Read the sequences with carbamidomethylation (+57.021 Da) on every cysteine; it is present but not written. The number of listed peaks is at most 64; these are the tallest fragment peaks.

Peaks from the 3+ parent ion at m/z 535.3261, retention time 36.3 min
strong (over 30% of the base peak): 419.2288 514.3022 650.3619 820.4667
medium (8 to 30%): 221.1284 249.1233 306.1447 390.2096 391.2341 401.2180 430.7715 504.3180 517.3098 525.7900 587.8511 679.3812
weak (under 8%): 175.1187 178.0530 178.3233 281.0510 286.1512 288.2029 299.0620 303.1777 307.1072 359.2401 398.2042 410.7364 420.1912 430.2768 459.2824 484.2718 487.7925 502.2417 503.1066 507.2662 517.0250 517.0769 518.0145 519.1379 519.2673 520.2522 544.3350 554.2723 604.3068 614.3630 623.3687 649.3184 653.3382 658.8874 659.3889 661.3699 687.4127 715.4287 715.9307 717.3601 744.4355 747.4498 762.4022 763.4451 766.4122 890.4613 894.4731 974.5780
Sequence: HIIVIGGGLGGISAAIR
Estimated confidence: 99%
Modified residues: none; Chemical formula: C72H126N22O19; Calculated monoisotopic mass: 1602.9570 Da; Precursor mass error: -0.3 ppm; Intensity explained: 17%; Backbone bonds with an ion: 9 of 16; Source protein: 4,4'-diaponeurosporene oxygenase (crtP, Q99R73); Organism: Staphylococcus aureus; Precursor neutral mass: 1602.956 Da; Residues whose order the peaks leave open: H1-G8
Assigned peaks:
m/z 175.1187: y1
m/z 288.2029: y2
m/z 359.2401: y3
m/z 430.2768: y4
m/z 430.7715: b9++
m/z 459.2824: b10++
m/z 487.7925: b11++
m/z 517.3098: y5
m/z 544.3350: b12++
m/z 587.8511: b13++
m/z 614.3630: b14-H2O++
m/z 623.3687: b14++
m/z 658.8874: b15++
m/z 659.3889: b15++ iso1
m/z 687.4127: y7
m/z 715.4287: b16++
m/z 715.9307: b16++ iso1
m/z 744.4355: y8
m/z 747.4498: b8
m/z 974.5780: b11

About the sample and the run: organism=Staphylococcus aureus. The sample: strain: USA300 JE2; material: cells; medium: tryptic soy agar with 100 mM MgCl2; time: 24 h growth; extract: streptavidin enrichment of probe-labelled proteins. The protease here was trypsin. Fragmentation by CID; spectra measured on LTQ Orbitrap.